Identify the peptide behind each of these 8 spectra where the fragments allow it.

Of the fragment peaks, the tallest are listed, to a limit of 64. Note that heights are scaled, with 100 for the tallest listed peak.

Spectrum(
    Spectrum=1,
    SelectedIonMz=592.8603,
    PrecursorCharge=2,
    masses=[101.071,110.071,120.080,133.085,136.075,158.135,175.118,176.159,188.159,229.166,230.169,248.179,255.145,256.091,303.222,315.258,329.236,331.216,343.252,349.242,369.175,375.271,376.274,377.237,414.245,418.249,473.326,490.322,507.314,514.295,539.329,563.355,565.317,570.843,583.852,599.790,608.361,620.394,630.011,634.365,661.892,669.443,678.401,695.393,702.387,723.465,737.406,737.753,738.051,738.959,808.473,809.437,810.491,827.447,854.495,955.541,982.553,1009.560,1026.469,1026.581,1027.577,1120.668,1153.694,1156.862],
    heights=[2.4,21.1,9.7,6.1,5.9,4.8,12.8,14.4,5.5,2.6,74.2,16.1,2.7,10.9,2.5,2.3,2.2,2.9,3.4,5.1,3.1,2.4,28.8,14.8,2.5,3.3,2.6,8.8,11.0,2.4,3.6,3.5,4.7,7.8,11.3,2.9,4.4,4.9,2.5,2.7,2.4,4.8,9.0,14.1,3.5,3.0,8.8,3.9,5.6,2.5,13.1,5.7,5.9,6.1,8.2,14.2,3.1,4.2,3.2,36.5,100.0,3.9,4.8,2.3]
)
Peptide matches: no reliable match

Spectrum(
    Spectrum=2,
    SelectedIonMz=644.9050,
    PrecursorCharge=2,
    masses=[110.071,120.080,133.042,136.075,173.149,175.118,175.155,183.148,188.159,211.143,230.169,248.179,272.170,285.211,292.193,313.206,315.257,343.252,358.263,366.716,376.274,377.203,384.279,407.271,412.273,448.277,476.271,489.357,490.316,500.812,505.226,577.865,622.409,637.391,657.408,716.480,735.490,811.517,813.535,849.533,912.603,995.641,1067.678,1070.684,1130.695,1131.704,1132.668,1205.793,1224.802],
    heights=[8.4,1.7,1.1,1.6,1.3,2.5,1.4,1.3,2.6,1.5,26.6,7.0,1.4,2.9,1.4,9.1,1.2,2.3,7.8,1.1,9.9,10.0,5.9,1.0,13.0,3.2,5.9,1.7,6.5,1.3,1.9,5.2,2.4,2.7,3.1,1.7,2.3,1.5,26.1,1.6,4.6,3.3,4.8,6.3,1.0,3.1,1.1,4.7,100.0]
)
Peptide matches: unknown

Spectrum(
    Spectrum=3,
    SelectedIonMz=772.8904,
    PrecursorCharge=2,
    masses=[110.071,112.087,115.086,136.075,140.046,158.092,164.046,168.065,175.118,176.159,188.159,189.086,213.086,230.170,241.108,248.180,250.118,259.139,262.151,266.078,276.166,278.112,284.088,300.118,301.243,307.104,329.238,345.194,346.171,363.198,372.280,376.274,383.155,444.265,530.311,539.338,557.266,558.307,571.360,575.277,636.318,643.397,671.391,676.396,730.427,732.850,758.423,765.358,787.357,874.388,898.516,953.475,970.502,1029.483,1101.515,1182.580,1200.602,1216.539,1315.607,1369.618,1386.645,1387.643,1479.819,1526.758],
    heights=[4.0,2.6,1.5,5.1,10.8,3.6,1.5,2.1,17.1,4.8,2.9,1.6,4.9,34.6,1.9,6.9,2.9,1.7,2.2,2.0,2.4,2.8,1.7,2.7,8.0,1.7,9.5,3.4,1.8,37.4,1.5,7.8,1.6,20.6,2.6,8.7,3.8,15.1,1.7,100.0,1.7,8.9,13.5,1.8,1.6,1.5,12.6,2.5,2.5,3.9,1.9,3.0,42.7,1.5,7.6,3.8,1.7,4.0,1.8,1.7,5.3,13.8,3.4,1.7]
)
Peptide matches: no confident match

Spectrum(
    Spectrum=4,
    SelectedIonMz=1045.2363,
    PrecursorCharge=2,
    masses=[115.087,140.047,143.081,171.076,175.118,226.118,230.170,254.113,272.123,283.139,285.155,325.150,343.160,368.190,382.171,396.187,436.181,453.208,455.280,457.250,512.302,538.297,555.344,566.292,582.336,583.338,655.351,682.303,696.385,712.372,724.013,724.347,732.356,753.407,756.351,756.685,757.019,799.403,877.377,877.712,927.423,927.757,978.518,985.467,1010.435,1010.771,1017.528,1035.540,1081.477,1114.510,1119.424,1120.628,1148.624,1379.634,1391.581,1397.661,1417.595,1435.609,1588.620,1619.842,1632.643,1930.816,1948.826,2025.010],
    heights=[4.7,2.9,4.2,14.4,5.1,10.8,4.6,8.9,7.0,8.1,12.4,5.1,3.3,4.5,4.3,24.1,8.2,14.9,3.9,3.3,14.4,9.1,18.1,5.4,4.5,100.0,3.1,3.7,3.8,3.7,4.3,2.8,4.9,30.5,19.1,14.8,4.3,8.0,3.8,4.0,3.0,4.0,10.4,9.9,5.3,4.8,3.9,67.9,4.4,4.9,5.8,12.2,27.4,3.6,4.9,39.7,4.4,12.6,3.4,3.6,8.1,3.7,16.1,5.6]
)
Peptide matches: no peptide assigned

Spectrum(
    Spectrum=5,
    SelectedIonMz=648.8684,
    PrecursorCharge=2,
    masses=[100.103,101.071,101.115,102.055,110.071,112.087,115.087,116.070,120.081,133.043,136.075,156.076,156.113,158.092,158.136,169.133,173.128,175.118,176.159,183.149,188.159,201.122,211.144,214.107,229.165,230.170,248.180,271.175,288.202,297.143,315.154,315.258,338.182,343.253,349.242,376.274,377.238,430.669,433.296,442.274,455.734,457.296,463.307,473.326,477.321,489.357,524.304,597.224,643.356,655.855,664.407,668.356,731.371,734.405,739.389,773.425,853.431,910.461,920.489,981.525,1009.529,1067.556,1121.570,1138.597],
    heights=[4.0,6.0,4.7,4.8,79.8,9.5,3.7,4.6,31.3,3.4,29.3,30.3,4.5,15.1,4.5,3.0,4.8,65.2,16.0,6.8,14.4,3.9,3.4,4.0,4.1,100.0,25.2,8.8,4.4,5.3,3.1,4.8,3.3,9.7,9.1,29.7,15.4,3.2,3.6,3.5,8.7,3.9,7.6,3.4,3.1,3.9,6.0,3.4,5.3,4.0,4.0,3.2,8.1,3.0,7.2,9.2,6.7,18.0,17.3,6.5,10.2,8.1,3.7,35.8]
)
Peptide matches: {"[TMT6plex]-FFGSANGVLR": "probable"}
Peak labels: 230.170 = intact tag, 175.118 = y1, 120.081 = imm. F, 910.461 = b7, 920.489 = y9, 377.238 = b1, 158.092 = y1-NH3, 1009.529 = b8, 112.087 = imm. R-NH3, 773.425 = y8, 349.242 = a1, 271.175 = y2-NH3, 739.389 = b5, 853.431 = b6, 981.525 = a8, 524.304 = b2, 288.202 = y2, 668.356 = b4

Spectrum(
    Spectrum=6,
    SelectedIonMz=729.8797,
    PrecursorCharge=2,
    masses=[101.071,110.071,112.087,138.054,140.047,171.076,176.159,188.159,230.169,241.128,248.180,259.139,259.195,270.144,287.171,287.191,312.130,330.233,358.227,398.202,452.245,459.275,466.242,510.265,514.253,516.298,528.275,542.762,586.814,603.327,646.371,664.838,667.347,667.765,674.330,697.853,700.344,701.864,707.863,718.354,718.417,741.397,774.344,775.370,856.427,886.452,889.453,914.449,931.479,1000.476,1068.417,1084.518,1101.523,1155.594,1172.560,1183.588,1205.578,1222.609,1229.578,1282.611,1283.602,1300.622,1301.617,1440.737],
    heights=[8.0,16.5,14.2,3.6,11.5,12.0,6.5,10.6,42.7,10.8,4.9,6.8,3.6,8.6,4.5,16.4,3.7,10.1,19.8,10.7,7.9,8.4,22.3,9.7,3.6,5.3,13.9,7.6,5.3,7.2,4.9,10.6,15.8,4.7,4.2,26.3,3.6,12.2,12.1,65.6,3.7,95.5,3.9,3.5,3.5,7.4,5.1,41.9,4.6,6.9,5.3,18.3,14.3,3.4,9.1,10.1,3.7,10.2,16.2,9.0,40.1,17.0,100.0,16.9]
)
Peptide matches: none found

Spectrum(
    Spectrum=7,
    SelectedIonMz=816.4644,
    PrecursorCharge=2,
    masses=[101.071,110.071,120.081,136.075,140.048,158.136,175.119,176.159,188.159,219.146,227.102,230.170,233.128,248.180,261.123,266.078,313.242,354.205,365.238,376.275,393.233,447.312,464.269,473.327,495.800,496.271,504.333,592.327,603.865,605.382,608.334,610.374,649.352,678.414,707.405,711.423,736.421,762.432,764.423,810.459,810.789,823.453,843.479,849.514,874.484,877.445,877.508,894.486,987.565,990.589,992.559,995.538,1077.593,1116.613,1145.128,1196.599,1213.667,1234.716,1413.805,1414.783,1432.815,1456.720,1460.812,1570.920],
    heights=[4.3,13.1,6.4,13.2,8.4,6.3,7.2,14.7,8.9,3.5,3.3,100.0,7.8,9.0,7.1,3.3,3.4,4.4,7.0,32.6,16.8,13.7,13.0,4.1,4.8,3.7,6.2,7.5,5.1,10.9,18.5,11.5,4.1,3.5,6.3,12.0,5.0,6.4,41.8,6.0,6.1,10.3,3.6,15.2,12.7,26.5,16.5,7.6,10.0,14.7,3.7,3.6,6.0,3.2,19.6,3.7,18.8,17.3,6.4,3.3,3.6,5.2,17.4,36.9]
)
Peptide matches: not identified

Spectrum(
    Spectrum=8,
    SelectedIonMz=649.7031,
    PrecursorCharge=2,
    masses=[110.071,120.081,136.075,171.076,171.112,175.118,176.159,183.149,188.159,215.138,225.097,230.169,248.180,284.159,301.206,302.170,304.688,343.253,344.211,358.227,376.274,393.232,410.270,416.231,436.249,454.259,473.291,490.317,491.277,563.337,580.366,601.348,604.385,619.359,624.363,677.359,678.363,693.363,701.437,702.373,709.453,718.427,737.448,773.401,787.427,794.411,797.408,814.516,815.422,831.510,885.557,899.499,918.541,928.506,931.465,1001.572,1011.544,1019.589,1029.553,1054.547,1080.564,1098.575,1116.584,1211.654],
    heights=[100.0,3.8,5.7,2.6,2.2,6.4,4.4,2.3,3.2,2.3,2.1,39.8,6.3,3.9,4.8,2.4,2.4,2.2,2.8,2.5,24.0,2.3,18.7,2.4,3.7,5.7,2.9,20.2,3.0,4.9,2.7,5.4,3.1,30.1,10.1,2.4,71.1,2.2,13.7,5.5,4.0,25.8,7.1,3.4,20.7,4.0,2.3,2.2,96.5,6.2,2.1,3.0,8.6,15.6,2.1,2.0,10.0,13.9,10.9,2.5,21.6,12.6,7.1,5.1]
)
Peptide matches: not identified

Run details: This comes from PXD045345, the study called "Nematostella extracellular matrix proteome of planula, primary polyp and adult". Sample origin: Nematostella vectensis. Proteins were cut into peptides with trypsin. Analysis was carried out on Q Exactive.